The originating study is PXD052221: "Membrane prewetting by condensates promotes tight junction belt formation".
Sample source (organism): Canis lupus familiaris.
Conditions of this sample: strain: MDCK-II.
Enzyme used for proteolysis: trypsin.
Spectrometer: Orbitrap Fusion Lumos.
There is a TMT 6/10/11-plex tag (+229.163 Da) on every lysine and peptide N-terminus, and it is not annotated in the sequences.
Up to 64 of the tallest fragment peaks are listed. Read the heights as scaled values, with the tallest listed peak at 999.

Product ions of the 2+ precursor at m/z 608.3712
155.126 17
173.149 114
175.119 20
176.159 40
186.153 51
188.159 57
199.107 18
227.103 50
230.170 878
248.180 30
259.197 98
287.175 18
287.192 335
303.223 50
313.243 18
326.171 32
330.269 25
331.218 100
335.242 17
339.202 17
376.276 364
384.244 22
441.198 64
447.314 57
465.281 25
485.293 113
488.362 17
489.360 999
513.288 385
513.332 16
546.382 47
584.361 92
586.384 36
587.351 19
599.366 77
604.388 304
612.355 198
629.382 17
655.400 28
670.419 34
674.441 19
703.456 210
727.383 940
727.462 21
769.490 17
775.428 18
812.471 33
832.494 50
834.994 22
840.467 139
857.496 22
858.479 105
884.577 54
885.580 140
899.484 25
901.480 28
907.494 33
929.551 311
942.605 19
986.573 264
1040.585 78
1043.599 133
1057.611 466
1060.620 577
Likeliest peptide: GPEVDLK
How sure: uncertain
Alternative assignments: GPEVDIK, uncertain
I/L variants: identical fragment masses.
Observed mass: 1214.728 Da
Fragment ions for the leading candidate: 199.11 is internal PE-CO, 227.10 is internal PE, 230.17 is whole tag, 259.20 is a1, 287.19 is b1, 326.17 is internal PEV, 376.28 is y1, 384.24 is b2, 441.20 is internal PEVD, 465.28 is y6^2+, 485.29 is a3, 489.36 is y2, 513.29 is b3, 584.36 is a4, 599.37 is precursor-H2O^2+, 604.39 is y3, 612.36 is b4, 703.46 is y4, 727.38 is b5, 812.47 is a6, 832.49 is y5, 840.47 is b6, 929.55 is y6